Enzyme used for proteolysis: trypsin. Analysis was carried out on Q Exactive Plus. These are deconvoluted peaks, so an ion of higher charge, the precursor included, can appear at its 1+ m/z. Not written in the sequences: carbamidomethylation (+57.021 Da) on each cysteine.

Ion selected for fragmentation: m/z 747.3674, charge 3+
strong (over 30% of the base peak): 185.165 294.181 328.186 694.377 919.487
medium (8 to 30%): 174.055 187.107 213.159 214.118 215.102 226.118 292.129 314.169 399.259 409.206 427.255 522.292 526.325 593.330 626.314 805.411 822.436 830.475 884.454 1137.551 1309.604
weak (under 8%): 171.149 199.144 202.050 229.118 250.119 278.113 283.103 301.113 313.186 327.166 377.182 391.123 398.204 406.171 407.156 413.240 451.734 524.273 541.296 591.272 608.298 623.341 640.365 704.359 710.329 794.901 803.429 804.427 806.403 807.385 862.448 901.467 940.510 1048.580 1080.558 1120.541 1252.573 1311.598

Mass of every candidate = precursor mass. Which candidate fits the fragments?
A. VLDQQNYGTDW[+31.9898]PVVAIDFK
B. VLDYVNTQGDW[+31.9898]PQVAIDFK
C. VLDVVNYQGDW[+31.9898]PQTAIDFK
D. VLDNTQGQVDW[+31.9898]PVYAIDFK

Option C.

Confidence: probable, 90%
Fragment matches:
919.487,y8
328.186,b3
294.181,y2
694.377,y6
185.165,a2
1309.604,y11
427.255,b4
409.206,y3
593.330,y5
522.292,y4
213.159,b2
226.118,internal PQ
399.259,a4
626.314,internal PQTAID
187.107,internal DV-CO
314.169,internal DVV
214.118,internal VN
526.325,b5
215.102,internal DV
822.436,y7
1137.551,y9
292.129,internal YQ
805.411,y7-NH3
640.365,b6
398.204,internal PQTA
278.113,internal NY
250.119,internal NY-CO
710.329,y12-H2O++
406.171,internal NYQ
377.182,internal VNY
1120.541,parent++
327.166,internal PQT
301.113,internal QGD
391.123,internal GDW[+31.9898]
1252.573,y10
804.427,y7-H2O
803.429,b7
229.118,internal LD
623.341,b6-NH3
199.144,internal VV
451.734,y8-NH3++
313.186,internal VVN
171.149,internal VV-CO